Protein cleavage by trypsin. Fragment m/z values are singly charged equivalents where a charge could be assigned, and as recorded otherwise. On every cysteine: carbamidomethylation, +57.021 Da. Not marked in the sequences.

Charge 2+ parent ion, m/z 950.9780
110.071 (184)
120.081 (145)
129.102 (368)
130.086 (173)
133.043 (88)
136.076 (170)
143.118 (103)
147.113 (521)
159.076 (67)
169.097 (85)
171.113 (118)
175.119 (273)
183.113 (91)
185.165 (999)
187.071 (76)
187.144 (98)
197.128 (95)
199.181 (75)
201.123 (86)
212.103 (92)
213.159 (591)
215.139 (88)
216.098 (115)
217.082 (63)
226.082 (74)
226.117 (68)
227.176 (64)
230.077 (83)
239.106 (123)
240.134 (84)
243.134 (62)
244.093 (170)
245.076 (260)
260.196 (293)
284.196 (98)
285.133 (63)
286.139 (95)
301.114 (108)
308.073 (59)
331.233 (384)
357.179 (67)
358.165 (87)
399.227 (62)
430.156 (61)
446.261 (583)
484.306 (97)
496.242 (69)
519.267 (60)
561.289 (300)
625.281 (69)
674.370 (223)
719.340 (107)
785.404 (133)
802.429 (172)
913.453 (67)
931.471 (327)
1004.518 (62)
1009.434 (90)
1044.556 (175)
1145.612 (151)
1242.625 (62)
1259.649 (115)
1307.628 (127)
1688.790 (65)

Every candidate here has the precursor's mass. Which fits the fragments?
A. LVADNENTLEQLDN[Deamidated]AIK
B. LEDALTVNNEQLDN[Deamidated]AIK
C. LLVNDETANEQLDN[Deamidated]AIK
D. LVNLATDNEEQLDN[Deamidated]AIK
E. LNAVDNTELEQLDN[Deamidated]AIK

A
The number of matched b and y ions is 15 for A, 10 for B, 10 for C, 10 for D and 9 for E.

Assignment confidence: very strong, 99%
Ion assignments:
185.165  a2
213.159  b2
446.261  y4
147.113  y1
331.233  y3
129.102  y1-H2O
931.471  y8
561.289  y5
260.196  y2
674.370  y6
1044.556  y9
130.086  y1-NH3
802.429  y7
244.093  internal NE
1145.612  y10
785.404  y7-NH3
171.113  internal VA
216.098  internal NT
1259.649  y11
301.114  internal ADN
143.118  internal VA-CO
284.196  b3
187.144  internal TL-CO
286.139  internal VAD
197.128  internal TL-H2O
215.139  internal TL
230.077  internal DN
187.071  internal AD
226.082  internal NE-H2O
496.242  b5-NH3
625.281  b6-NH3
357.179  internal QLD
913.453  y8-H2O
159.076  internal AD-CO
1688.790  y15
243.134  internal LE
399.227  b4
1242.625  y11-NH3
430.156  internal ADNE